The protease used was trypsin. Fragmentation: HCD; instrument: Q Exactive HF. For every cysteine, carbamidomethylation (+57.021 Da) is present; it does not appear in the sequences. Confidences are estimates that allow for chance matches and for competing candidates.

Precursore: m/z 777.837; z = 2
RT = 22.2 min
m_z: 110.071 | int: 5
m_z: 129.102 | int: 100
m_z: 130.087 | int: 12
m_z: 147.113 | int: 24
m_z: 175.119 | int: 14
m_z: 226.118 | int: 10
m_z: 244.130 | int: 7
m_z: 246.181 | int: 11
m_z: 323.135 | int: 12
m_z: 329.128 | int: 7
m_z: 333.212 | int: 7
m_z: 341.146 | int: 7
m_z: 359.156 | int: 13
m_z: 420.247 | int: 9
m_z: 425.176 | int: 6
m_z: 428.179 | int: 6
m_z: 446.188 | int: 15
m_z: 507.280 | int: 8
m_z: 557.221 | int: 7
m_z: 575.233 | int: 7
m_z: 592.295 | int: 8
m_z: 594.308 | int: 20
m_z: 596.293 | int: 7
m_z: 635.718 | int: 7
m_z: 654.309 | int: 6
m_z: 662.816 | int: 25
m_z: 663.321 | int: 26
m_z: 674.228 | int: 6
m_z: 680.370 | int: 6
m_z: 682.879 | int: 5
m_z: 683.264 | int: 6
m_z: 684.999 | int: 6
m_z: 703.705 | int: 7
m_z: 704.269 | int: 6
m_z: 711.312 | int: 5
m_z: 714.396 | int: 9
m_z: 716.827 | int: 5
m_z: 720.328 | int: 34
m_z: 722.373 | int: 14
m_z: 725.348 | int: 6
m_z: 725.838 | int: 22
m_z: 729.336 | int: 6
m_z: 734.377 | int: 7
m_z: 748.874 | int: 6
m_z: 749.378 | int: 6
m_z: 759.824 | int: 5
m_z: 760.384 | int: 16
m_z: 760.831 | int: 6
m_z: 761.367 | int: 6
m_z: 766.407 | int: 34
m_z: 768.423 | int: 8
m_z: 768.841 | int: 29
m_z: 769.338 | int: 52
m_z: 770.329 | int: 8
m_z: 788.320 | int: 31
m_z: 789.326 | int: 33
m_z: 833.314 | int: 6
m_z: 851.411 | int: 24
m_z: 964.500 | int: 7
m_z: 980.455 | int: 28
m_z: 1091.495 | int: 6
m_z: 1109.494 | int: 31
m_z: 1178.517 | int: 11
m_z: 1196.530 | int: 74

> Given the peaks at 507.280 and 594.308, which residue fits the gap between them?
The difference is 87.028, which corresponds to serine (S), residue mass 87.032.

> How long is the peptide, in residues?
Residues: 14.

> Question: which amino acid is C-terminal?
Lysine, i.e. K.

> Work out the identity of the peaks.
- 147.113: y1
- 246.181: y2
- 333.212: y3
- 420.247: y4
- 507.280: y5
- 594.308: y6
- 722.373: y7
- 851.411: y8
- 980.455: y9
- 1109.494: y10
- 1196.530: y11
- 662.816: y12^2
- 720.328: y13^2
- 359.156: b3
- 446.188: b4
- 575.233: b5
- 704.269: b6
- 833.314: b7
- 129.102: y1-18
- 130.087: y1-17
- 1091.495: y10-18
- 1178.517: y11-18
- 654.309: y12-17^2
- 341.146: b3-18
- 428.179: b4-18
- 557.221: b5-18
- 768.841: prec-18^2
- 769.338: prec-17^2
- 244.130: internal DK
- 663.321: y12^2 iso1

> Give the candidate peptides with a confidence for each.
N[Deamidated]DKSEEEQSSSSVK (prob. 90%)